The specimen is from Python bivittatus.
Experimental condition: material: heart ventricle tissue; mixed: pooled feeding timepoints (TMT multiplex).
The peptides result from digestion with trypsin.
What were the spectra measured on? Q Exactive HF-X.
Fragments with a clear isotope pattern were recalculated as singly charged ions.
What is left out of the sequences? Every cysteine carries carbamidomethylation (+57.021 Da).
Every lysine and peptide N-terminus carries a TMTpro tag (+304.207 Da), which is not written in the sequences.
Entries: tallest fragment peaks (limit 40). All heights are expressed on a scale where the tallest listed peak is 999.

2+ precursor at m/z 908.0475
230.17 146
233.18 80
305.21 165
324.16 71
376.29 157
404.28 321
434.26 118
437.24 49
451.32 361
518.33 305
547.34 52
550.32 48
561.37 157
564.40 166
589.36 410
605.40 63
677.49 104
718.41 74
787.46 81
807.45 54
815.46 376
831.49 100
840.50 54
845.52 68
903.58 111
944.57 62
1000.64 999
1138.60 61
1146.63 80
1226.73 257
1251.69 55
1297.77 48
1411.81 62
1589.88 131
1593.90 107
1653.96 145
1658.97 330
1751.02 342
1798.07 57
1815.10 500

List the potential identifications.
VNAPEPPEILK
Reliability: 0.99

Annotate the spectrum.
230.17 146 unassigned
233.18 80 unassigned
305.21 165 tag ion
324.16 71 int(PEP)
376.29 157 a1
404.28 321 b1
434.26 118 unassigned
437.24 49 int(PPEI)
451.32 361 y1
518.33 305 b2
547.34 52 unassigned
550.32 48 int(PPEIL)
561.37 157 a3
564.40 166 y2
589.36 410 b3
605.40 63 unassigned
677.49 104 y3
718.41 74 unassigned
787.46 81 a5
807.45 54 unassigned
815.46 376 b5
831.49 100 unassigned
840.50 54 unassigned
845.52 68 unassigned
903.58 111 y5
944.57 62 unassigned
1000.64 999 y6
1138.60 61 b8
1146.63 80 unassigned
1226.73 257 y8
1251.69 55 b9
1297.77 48 y9
1411.81 62 y10
1589.88 131 unassigned
1593.90 107 unassigned
1653.96 145 unassigned
1658.97 330 unassigned
1751.02 342 unassigned
1798.07 57 unassigned
1815.10 500 precursor

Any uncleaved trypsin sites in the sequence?
Zero.

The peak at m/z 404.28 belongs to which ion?
What appears at m/z 404.28 is b1, namely the first residue (V), charge 1+.

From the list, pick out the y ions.
y1, y2, y3, y5, y6, y8, y9 and y10.

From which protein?
Titin (TTN, A0A9F5I8Y1), residues 3212 to 3222.